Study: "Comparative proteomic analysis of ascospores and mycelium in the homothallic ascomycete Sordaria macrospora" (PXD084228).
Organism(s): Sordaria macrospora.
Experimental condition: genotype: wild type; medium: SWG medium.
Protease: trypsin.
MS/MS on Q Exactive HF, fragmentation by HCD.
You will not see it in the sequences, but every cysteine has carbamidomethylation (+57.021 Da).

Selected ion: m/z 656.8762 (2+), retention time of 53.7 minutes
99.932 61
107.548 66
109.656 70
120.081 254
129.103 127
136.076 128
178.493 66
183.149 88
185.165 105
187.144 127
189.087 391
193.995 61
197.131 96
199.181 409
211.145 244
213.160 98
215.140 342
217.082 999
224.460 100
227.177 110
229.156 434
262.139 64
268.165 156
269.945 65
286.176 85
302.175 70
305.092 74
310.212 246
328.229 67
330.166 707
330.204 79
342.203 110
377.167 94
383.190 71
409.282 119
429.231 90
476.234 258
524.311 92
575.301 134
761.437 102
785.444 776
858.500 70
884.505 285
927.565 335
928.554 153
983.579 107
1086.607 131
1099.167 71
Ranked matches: {"SEIVVPIVVDDK": "near certain"}
PTMs: none | Chemical formula: C59H101N13O20 | Calculated monoisotopic mass: 1311.7286 Da | Mass error: +7.1 ppm | Cleavages seen: 8 of 11 | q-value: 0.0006 | Taxon: Sordaria macrospora | Neutral mass: 1311.738 Da | Order not shown by the fragments: S1-E2, P6-I7, D11-K12
Assigned peaks: y1-H2O = 129.103, internal PI-CO = 183.149, internal IV-CO = 185.165, a2 = 189.087, internal PI = 211.145, internal IV = 213.160, b2 = 217.082, y2 = 262.139, a3 = 302.175, internal VPI = 310.212, b3 = 330.166, internal EIV = 342.203, y3 = 377.167, internal IVVP = 409.282, b4 = 429.231, y4 = 476.234, internal PIVVD = 524.311, y5 = 575.301, y7 = 785.444, y8 = 884.505, y9 = 983.579